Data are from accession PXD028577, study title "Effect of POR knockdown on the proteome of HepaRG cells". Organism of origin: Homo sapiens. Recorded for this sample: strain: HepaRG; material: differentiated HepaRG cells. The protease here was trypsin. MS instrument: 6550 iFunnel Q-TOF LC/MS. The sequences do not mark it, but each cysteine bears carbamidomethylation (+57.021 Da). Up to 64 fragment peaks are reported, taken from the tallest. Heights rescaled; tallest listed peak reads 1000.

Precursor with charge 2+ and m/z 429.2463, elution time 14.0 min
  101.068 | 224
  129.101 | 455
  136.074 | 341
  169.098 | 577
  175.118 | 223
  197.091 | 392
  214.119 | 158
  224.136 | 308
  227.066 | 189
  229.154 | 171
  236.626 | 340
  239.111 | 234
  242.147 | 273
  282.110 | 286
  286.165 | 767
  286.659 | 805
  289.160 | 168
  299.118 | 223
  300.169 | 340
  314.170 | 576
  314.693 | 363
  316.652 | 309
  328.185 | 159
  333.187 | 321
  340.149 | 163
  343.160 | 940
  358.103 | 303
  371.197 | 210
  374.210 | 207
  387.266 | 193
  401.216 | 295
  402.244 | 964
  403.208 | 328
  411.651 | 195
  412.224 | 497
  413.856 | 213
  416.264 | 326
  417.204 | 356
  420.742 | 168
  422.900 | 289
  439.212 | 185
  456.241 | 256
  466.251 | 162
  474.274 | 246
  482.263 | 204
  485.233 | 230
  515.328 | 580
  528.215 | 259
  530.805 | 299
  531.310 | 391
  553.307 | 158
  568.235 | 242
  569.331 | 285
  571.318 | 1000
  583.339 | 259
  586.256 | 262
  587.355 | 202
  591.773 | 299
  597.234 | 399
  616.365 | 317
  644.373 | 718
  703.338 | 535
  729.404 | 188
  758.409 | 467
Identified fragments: y1 +R at 175.118; y2 +N at 289.160; y3 +L at 402.244; y4 +I at 515.328; y5 +E at 644.373; y6 +N at 758.409; b2 +VN at 214.119; b3 +E at 343.160; b4 +I at 456.241; b5 +L at 569.331; y6-NH3²⁺ at 371.197; b2-NH3 at 197.091; b4-NH3 at 439.212
Proposed peptide: VNEILNR
Probability correct: 99%
Modified residues: none; Formula: C36H64N12O12; Explained intensity: 25%; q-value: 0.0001; Source protein: Coiled-coil domain-containing protein 25 (CCDC25, Q86WR0); Species: Homo sapiens; Stretches of unproven order: none